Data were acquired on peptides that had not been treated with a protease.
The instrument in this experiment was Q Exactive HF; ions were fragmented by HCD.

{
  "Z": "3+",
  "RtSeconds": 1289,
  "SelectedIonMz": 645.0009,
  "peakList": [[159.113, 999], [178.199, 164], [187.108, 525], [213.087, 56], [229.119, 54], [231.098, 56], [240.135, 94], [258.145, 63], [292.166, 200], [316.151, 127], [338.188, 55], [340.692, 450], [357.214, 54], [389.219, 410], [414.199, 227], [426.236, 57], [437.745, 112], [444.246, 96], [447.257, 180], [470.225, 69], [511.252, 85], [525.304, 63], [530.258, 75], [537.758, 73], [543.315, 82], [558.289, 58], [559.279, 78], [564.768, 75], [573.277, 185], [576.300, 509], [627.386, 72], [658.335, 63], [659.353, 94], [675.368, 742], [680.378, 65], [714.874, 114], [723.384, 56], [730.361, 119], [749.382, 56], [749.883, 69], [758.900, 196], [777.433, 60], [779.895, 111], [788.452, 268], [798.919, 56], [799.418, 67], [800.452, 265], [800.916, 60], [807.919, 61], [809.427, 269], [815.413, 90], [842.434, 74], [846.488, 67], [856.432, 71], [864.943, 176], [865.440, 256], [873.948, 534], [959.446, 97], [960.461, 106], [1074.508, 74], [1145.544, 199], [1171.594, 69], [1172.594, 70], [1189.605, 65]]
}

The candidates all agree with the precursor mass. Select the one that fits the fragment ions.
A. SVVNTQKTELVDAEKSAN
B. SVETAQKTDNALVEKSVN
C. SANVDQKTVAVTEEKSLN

Answer B: SVETAQKTDNALVEKSVN. b and y ion matches: 3 for A, 19 for B and 1 for C.

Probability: 0.99
Peaks accounted for: 159.113 a2, 675.368 y6, 873.948 y16 2+, 187.108 b2, 576.300 y5, 809.427 y15 2+, 788.452 y7, 865.440 y16-NH3 2+, 414.199 internal-DNAL, 1145.544 b11, 758.900 y14 2+, 573.277 b11 2+, 447.257 y4, 864.943 y16-H2O 2+, 316.151 b3, 714.874 y13-NH3 2+, 960.461 b9, 444.246 internal-VEKS, 659.353 y12 2+, 240.135 internal-EK-H2O, 559.279 y5-NH3, 564.768 b11-NH3 2+, 1074.508 b10, 842.434 b16-H2O 2+, 537.758 b10 2+, 1172.594 y11-H2O 13C, 1171.594 y11-H2O, 470.225 b5-H2O, 799.418 b15-H2O 2+ 13C, 1189.605 y11, 258.145 internal-EK, 658.335 y6-NH3, 807.919 b15 2+, 800.916 y15-NH3 2+, 558.289 y5-H2O, 213.087 internal-ET-H2O, 798.919 b15-H2O 2+, 231.098 internal-ET, 723.384 y13 2+, 338.188 y6 2+, 229.119 internal-VE, 357.214 internal-VEK